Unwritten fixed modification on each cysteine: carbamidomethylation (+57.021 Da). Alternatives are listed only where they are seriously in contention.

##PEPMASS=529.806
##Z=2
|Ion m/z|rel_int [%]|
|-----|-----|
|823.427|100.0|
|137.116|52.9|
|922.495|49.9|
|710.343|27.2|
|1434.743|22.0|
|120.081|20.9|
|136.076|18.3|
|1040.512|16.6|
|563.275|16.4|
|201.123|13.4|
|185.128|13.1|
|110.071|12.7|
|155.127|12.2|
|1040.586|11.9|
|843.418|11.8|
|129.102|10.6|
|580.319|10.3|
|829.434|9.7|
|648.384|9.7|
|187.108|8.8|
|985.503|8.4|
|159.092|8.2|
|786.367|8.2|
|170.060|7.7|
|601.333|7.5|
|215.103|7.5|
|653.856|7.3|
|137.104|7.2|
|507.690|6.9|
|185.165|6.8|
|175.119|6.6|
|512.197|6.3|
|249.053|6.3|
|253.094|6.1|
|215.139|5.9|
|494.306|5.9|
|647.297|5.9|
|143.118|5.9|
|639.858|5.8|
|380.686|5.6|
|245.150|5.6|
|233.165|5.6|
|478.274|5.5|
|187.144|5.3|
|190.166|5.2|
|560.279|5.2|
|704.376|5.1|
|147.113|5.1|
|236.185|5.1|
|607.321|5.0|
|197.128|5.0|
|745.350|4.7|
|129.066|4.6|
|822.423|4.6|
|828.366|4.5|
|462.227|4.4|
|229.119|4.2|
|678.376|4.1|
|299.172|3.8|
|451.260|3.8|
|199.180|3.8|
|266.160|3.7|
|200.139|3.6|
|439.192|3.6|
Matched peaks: 155.13 (y1 +K[Label:13C(6)15N(2)]) | 462.23 (y3 +CF) | 563.28 (y4 +T) | 710.34 (y5 +F) | 823.43 (y6 +L) | 922.50 (y7 +V) | 236.19 (b2 +K[Label:13C(6)15N(2)]V) | 137.12 (y1-H2O) | 120.08 (F immonium)
Candidate sequences:
  K[Label:13C(6)15N(2)]VLFTCFK[Label:13C(6)15N(2)], probability 99%
PTMs: a heavy SILAC label on K1 and a heavy SILAC label on K8 | Calculated monoisotopic mass: 1057.5965 Da | Matched intensity: 42% | Backbone bonds with an ion: 6 of 7 | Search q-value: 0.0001 | Order taken from the database: C6-F7

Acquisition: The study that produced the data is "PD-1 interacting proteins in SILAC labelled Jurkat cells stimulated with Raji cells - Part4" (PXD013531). The specimen is from Homo sapiens. Recorded for this sample: strain: Jurkat T cells with heavy-labelled Raji B cells; material: PD-1-OST affinity-purified complexes from cell lysate; extract: Strep-Tactin affinity purification. Enzyme used for proteolysis: trypsin. Instrument of acquisition: Orbitrap Fusion Lumos. Charge deconvolution was applied to those fragments whose charge was readable.